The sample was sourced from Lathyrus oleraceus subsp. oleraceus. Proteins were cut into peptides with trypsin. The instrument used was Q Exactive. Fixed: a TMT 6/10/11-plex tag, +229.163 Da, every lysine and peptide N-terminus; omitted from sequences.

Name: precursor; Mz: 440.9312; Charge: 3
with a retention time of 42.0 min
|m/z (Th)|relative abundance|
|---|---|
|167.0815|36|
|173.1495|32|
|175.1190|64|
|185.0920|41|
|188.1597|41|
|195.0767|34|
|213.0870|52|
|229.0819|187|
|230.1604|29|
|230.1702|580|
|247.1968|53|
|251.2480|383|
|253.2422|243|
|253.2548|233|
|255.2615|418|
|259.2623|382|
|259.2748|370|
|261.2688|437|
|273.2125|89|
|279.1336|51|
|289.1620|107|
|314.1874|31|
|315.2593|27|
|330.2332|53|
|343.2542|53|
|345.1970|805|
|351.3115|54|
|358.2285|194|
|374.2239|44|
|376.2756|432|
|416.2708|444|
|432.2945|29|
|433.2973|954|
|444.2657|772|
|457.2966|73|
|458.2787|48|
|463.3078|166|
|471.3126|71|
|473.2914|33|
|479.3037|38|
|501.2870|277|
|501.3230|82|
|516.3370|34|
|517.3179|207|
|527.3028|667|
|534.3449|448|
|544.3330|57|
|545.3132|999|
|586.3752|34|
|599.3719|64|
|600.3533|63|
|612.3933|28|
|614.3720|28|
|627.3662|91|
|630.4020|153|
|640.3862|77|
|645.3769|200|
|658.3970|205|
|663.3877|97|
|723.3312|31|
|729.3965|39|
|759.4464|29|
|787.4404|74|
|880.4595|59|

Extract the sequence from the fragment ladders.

The precursor's neutral mass is 1319.772 Da, given m/z 440.9312 and charge 3+.

Here is the y series, read from the C-terminus and starting from water plus a proton (19.018):
y1 376.2756: +357.2578 = K(+229.16)
y2 433.2973: +57.0217 = G
y3 534.3449: +101.0476 = T
y4 663.3877: +129.0428 = E
Beyond the last y ion, up to the whole peptide (MH+): 657.39 = a stretch of undetermined residues

b series (read from the N-terminus; start 1.007, a proton):
b1 345.1970: +344.1897 = D with the terminal +229.16
b2 444.2657: +99.0687 = V
b3 545.3132: +101.0475 = T
b4 658.3970: +113.0838 = L/I
b5 787.4404: +129.0434 = E
From the last b ion to the whole peptide (MH+ - H2O): 515.33 = a stretch of undetermined residues

Match = DVTLETGK, mass (calc.) = 1319.770 Da. These steps cannot tell L from I.

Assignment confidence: confident
Peak identities: tag ion = 230.1702; b1 = 345.1970; y1 = 376.2756; a2 = 416.2708; y2 = 433.2973; b2 = 444.2657; y3-H2O = 516.3370; a3 = 517.3179; b3-H2O = 527.3028; y3 = 534.3449; b3 = 545.3132; a4 = 630.4020; b4-H2O = 640.3862; y4-H2O = 645.3769; b4 = 658.3970; y4 = 663.3877; y5-NH3 = 759.4464; b5 = 787.4404